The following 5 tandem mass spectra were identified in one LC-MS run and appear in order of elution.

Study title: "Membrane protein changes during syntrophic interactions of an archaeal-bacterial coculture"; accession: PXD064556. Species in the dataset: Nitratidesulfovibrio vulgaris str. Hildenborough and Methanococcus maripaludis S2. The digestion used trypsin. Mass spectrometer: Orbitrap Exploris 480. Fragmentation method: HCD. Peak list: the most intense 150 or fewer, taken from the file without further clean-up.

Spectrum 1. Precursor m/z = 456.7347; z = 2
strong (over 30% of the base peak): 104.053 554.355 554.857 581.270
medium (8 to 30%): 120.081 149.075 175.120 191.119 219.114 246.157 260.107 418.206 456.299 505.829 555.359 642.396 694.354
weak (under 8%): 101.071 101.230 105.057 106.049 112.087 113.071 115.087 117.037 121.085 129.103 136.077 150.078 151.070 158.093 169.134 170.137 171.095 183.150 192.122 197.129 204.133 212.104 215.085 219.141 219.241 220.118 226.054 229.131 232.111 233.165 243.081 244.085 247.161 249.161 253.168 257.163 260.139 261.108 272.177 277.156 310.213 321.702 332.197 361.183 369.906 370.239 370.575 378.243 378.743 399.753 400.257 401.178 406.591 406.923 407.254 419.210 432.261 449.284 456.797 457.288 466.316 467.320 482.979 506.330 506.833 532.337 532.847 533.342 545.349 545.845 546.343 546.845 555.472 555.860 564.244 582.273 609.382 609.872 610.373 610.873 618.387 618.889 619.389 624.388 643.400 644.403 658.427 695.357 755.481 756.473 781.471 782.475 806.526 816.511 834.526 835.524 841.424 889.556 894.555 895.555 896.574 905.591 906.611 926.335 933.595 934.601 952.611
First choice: AFLYGDAR
How sure: 0.99
Peaks accounted for:
112.087 → imm(R-17)
120.081 → imm(F)
121.085 → imm(F) isotope
136.077 → imm(Y)
158.093 → y1-17
175.120 → y1
191.119 → a2
192.122 → a2 isotope
219.114 → b2
220.118 → b2 isotope
229.131 → y2-17
246.157 → y2
247.161 → y2 isotope
332.197 → b3
361.183 → y3
401.178 → y4-17
418.206 → y4
419.210 → y4 isotope
564.244 → y5-17
581.270 → y5
582.273 → y5 isotope
694.354 → y6
695.357 → y6 isotope
841.424 → y7

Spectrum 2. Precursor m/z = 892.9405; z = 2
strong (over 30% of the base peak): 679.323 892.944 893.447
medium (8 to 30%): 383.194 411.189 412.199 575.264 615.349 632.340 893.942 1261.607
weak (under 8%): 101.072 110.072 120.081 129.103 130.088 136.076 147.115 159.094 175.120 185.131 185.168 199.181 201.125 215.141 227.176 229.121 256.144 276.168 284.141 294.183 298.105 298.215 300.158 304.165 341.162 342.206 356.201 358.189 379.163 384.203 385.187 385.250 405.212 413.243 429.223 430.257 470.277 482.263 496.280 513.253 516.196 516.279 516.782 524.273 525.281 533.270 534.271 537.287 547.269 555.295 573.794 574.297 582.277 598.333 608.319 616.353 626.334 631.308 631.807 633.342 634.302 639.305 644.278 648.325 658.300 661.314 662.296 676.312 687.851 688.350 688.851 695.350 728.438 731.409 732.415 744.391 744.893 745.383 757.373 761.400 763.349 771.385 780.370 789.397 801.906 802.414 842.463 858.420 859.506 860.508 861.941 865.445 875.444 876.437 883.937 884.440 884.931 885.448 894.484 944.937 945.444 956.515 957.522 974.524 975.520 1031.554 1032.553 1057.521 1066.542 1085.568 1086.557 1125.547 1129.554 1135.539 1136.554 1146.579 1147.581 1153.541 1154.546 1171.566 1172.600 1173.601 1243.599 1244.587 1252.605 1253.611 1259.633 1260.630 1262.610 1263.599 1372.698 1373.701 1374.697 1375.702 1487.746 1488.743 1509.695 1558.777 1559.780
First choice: (-17.03)-QADLLDDGDKVVQETR
How sure: 0.99
Peaks accounted for:
101.072 → imm(Q)
175.120 → y1
199.181 → internal-LL-28
201.125 → internal-DL-28
227.176 → internal-LL
229.121 → internal-DL
276.168 → y2
298.105 → b3
300.158 → internal-ADL
342.206 → internal-DLL
383.194 → a4
405.212 → y3
411.189 → b4
413.243 → internal-ADLL
496.280 → a5
516.279 → y9(2+)
516.782 → y9(2+) isotope
524.273 → b5
525.281 → b5 isotope
533.270 → y4
534.271 → y4 isotope
573.794 → y10(2+)
574.297 → y10(2+) isotope
631.308 → y11(2+)
631.807 → y11(2+) isotope
632.340 → y5
633.342 → y5 isotope
639.305 → b6
687.851 → y12(2+)
688.350 → y12(2+) isotope
688.851 → y12(2+) 2nd isotope
731.409 → y6
732.415 → y6 isotope
744.391 → y13(2+)
744.893 → y13(2+) isotope
801.906 → y14(2+)
802.414 → y14(2+) isotope
859.506 → y7
860.508 → y7 isotope
883.937 → p-18(2+)
884.440 → p-18(2+) isotope
892.944 → p(2+)
893.447 → p(2+) isotope
893.942 → p(2+) 2nd isotope
956.515 → y8-18
957.522 → y8-18 isotope
974.524 → y8
975.520 → y8 isotope
1031.554 → y9
1032.553 → y9 isotope
1125.547 → a11
1129.554 → y10-17
1135.539 → b11-18
1146.579 → y10
1147.581 → y10 isotope
1153.541 → b11
1154.546 → b11 isotope
1243.599 → y11-18
1244.587 → y11-17
1252.605 → b12
1253.611 → b12 isotope
1261.607 → y11
1262.610 → y11 isotope
1374.697 → y12
1375.702 → y12 isotope

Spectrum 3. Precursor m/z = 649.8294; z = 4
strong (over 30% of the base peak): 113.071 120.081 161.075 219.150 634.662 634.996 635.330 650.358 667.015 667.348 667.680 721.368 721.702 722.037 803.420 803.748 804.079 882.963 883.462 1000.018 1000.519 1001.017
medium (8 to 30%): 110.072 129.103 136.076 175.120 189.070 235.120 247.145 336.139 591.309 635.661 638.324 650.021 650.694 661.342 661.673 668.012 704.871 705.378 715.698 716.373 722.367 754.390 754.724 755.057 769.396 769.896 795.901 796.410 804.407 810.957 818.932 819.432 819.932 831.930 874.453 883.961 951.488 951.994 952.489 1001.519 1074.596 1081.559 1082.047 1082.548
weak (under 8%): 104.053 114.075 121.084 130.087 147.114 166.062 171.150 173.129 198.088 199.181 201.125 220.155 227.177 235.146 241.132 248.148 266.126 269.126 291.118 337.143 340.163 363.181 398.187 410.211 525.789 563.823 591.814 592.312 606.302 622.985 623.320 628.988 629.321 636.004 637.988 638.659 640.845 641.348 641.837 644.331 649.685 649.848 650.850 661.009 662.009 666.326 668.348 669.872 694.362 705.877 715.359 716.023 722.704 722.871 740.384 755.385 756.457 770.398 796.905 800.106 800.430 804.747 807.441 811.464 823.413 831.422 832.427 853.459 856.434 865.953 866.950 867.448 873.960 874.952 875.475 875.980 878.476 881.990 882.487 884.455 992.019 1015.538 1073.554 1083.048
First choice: GMFVYPHQVEQVMSRFEEVKR
How sure: 0.99
Peaks accounted for:
104.053 → imm(M)
110.072 → imm(H)
120.081 → imm(F)
121.084 → imm(F) isotope
136.076 → imm(Y)
161.075 → a2
175.120 → y1
189.070 → b2
219.150 → internal-FV-28
220.155 → internal-FV-28 isotope
235.120 → internal-PH
247.145 → internal-FV
248.148 → internal-FV isotope
266.126 → internal-HQ
336.139 → b3
337.143 → b3 isotope
363.181 → internal-PHQ
398.187 → internal-YPH
410.211 → internal-FVY
525.789 → y8(2+)
591.309 → y9(2+)
591.814 → y9(2+) isotope
592.312 → y9(2+) 2nd isotope
634.662 → y15(3+)
634.996 → y15(3+) isotope
635.330 → y15(3+) 2nd isotope
635.661 → y15(3+) 3rd isotope
640.845 → y10(2+)
641.348 → y10(2+) isotope
667.015 → y16(3+)
667.348 → y16(3+) isotope
667.680 → y16(3+) 2nd isotope
668.012 → y16(3+) 3rd isotope
704.871 → y11(2+)
705.378 → y11(2+) isotope
705.877 → y11(2+) 2nd isotope
721.368 → y17(3+)
721.702 → y17(3+) isotope
722.037 → y17(3+) 2nd isotope
722.367 → y17(3+) 3rd isotope
754.390 → y18(3+)
754.724 → y18(3+) isotope
755.057 → y18(3+) 2nd isotope
769.396 → y12(2+)
769.896 → y12(2+) isotope
770.398 → y12(2+) 2nd isotope
803.420 → y19(3+)
803.748 → y19(3+) isotope
804.079 → y19(3+) 2nd isotope
804.407 → y19(3+) 3rd isotope
807.441 → y6
818.932 → y13(2+)
819.432 → y13(2+) isotope
819.932 → y13(2+) 2nd isotope
873.960 → y14-18(2+)
874.453 → y14-17(2+)
874.952 → y14-17(2+) isotope
882.963 → y14(2+)
883.462 → y14(2+) isotope
883.961 → y14(2+) 2nd isotope
884.455 → y14(2+) 3rd isotope
951.488 → y15(2+)
951.994 → y15(2+) isotope
952.489 → y15(2+) 2nd isotope
1000.018 → y16(2+)
1000.519 → y16(2+) isotope
1001.017 → y16(2+) 2nd isotope
1001.519 → y16(2+) 3rd isotope
1081.559 → y17(2+)

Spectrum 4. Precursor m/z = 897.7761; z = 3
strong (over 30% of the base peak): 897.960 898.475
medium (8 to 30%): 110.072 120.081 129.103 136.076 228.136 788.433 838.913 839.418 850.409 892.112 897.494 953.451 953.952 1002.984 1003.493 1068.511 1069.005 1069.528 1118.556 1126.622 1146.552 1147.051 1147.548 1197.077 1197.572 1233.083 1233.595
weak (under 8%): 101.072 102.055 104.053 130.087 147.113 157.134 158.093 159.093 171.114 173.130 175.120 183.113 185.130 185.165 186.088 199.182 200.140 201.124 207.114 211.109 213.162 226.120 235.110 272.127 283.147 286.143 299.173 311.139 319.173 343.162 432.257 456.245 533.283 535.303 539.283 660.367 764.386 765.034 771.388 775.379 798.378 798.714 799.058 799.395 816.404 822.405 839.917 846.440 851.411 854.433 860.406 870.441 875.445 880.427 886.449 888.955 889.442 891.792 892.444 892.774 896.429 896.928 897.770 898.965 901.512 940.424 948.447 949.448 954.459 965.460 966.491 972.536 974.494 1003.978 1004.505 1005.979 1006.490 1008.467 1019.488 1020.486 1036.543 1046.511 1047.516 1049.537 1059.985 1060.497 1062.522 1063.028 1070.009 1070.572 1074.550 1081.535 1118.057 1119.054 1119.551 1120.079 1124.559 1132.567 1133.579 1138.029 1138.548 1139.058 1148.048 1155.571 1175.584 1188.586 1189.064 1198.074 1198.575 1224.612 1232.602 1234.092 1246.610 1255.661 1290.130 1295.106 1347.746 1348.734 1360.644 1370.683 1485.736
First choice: LNATGVMVNDHTAFRVDWMPFGGR
How sure: 0.90
Peaks accounted for:
104.053 → imm(M)
110.072 → imm(H)
120.081 → imm(F)
158.093 → y1-17
159.093 → imm(W)
175.120 → y1
200.140 → a2
211.109 → b2-17
228.136 → b2
299.173 → b3
533.283 → y5
539.283 → b6-17
838.913 → y14(2+)
839.418 → y14(2+) isotope
839.917 → y14(2+) 2nd isotope
850.409 → y7
851.411 → y7 isotope
897.770 → p(3+)
953.451 → y16(2+)
953.952 → y16(2+) isotope
954.459 → y16(2+) 2nd isotope
1002.984 → y17(2+)
1003.493 → y17(2+) isotope
1005.979 → b18-17(2+)
1059.985 → y18-17(2+)
1068.511 → y18(2+)
1069.005 → y18(2+) isotope
1138.029 → y20-17(2+)
1146.552 → y20(2+)
1147.051 → y20(2+) isotope
1147.548 → y20(2+) 2nd isotope
1148.048 → y20(2+) 3rd isotope
1197.077 → y21(2+)
1197.572 → y21(2+) isotope
1198.074 → y21(2+) 2nd isotope
1198.575 → y21(2+) 3rd isotope
1232.602 → y22(2+)
Likely also present: YFDDEGPAIQEVLSGR/2 at m/z 898.43, with b2 311.139, y3 319.173, y4 432.257, y6 660.367, y7 788.433, y8 901.512, y11 1126.622, y14 1485.736

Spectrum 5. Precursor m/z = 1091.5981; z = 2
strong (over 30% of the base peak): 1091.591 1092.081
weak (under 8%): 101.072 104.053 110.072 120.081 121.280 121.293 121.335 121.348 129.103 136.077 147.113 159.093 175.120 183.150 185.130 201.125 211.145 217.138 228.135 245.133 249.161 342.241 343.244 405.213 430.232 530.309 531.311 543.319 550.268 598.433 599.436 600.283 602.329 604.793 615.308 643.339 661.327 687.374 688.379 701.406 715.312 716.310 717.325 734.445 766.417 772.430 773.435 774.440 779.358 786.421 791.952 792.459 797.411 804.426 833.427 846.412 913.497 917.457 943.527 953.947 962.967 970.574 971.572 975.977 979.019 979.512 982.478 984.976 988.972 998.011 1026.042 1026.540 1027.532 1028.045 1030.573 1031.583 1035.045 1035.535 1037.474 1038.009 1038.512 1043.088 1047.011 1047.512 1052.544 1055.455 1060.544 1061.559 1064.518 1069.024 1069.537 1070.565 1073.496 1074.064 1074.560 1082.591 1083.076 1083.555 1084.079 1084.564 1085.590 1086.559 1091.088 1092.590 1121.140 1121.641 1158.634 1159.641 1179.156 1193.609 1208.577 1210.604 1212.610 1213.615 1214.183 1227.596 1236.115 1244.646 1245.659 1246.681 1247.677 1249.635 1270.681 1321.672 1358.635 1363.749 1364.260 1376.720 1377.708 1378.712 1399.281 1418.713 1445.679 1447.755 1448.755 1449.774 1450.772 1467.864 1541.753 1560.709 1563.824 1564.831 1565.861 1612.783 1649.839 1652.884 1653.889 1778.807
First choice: KPMGADDRIIDIVLDRANGL
How sure: 0.90
Peaks accounted for:
104.053 → imm(M)
530.309 → y5
531.311 → y5 isotope
600.283 → b6
715.312 → b7
716.310 → b7 isotope
734.445 → y13(2+)
791.952 → y14(2+)
792.459 → y14(2+) isotope
913.497 → y17(2+)
970.574 → y9
971.572 → y9 isotope
979.019 → y18(2+)
1026.042 → b19(2+)
1026.540 → b19(2+) isotope
1027.532 → y19(2+)
1082.591 → p-18(2+)
1083.076 → p-17(2+)
1085.590 → y10
1091.591 → p(2+)
1212.610 → b11
1213.615 → b11 isotope
1467.864 → y13
1565.861 → y14-17
1652.884 → b15
1653.889 → b15 isotope
Likely also present: IGVTGFTQPTTTVDLMAGYIPEGQHMVGPEK/3 at m/z 1092.21, with y1 147.113, y4 430.232, b8 804.426, y9 982.478, y11 1208.577, y12 1321.672, y14 1541.753, y15 1612.783